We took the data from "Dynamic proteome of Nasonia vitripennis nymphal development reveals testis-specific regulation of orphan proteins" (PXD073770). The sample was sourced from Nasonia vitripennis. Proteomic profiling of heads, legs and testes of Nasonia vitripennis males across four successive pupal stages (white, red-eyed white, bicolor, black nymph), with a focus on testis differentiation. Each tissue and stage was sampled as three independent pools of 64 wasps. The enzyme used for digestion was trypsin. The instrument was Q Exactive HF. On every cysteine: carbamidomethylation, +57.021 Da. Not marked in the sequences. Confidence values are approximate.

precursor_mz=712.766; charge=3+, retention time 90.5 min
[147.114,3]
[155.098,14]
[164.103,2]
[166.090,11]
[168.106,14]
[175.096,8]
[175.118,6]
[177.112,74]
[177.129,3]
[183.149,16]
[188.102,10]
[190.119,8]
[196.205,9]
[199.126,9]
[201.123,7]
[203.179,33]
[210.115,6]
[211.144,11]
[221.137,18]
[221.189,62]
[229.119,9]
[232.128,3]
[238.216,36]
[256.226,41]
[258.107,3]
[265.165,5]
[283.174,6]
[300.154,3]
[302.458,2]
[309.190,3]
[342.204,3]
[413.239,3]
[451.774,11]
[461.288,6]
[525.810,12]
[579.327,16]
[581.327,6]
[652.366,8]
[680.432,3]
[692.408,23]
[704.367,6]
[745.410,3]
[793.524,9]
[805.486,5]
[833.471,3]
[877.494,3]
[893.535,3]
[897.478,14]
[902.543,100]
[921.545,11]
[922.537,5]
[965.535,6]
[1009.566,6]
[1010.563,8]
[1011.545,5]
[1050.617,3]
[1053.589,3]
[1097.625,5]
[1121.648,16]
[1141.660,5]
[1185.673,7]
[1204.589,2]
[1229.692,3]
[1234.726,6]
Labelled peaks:
175.118 → y1
579.327 → y5
692.408 → y6
805.486 → y7
902.543 → y8
451.774 → y8(2+)
229.119 → b2
342.204 → b3
680.432 → b6
793.524 → b7
461.288 → b8(2+)
1050.617 → b9
525.810 → b9(2+)
1121.648 → b10
1234.726 → b11
201.123 → a2
581.327 → internal-PILQE
652.366 → internal-PILQEA
Suggested sequence: IDLKPILQEAIPILGSFLR (confidence 99%)
Mods: none; Chemical formula: C101H170N24O26; Explained intensity: 33%; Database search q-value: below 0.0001; Protein: TATA-binding protein interacting (TIP20) domain-containing protein (A0A7M7G789); Position in protein: 643-661; Organism: Nasonia vitripennis; Stretches of unproven order: I1-D2, K4-I6, G15-L18